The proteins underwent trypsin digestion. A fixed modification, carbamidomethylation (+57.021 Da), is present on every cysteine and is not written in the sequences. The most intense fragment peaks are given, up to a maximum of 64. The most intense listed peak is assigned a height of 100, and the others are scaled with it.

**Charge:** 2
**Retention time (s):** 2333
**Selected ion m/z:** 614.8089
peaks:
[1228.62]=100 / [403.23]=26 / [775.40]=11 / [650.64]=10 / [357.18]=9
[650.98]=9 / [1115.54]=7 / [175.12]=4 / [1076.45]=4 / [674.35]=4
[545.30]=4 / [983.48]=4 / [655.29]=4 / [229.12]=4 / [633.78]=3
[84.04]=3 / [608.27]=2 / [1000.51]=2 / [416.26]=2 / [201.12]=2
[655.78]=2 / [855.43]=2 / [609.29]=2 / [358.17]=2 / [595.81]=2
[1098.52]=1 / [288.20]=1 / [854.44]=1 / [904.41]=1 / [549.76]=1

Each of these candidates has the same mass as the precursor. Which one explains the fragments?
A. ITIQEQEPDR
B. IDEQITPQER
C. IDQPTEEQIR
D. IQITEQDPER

Candidate C: IDQPTEEQIR. Matches among the b and y ions: 2 for A, 4 for B, 10 for C and 2 for D.

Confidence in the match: 99%
Assigned peaks:
- y1, 175.12
- y2, 288.20
- y3, 416.26
- y4, 545.30
- y5, 674.35
- y6, 775.40
- y8, 1000.51
- y9, 1115.54
- b2, 229.12
- b3, 357.18
- y7-H2O, 854.44
- y7-NH3, 855.43
- y8-NH3, 983.48
- y9-NH3, 1098.52
- y9-NH3 2+, 549.76
- a2, 201.12
- prec, 1228.62